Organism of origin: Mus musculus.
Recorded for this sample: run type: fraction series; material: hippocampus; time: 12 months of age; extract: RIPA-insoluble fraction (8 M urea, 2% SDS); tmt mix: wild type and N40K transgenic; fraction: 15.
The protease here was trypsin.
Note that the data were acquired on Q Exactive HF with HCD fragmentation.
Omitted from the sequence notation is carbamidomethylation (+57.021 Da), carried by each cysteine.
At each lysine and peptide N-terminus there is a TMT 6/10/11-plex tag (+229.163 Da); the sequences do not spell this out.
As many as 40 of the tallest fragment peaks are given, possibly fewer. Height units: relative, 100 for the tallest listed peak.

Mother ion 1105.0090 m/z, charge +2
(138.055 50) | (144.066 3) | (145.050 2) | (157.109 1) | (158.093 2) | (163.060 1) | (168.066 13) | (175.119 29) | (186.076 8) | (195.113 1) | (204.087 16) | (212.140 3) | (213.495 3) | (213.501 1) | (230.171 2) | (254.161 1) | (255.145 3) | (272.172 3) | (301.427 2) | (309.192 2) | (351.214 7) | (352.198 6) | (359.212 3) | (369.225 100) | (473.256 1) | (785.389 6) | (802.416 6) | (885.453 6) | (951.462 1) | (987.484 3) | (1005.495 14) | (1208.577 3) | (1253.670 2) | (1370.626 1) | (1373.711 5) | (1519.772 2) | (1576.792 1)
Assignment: EN(+1038.38)ITDPPR - 90%
Modified residues: an N-glycan of composition HexNAc2Hex3Fuc1 on N2
Elemental formula: C87[13C]4H150N15[15N]O46
Matched intensity: 86%
Cleavages seen: 5 of 7
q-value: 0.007
From protein: Glutamate receptor ionotropic, NMDA 1 (Grin1, P35438)
Protein positions: 299-306
Observed mass: 2208.003 Da
Peak annotations:
138.055 oxonium HexNAc fragment
144.066 oxonium HexNAc fragment
157.109 y1-H2O
158.093 y1-NH3
168.066 oxonium HexNAc-2H2O
175.119 y1
186.076 oxonium HexNAc-H2O
195.113 PP internal
204.087 oxonium HexNAc
230.171 cleaved tag
254.161 y2-H2O
255.145 y2-NH3
272.172 y2
351.214 y3-H2O
352.198 y3-NH3
359.212 b1
369.225 y3
473.256 b2
785.389 b5-NH3
802.416 b5
1373.711 Y1
1519.772 Y1+Fuc
1576.792 Y2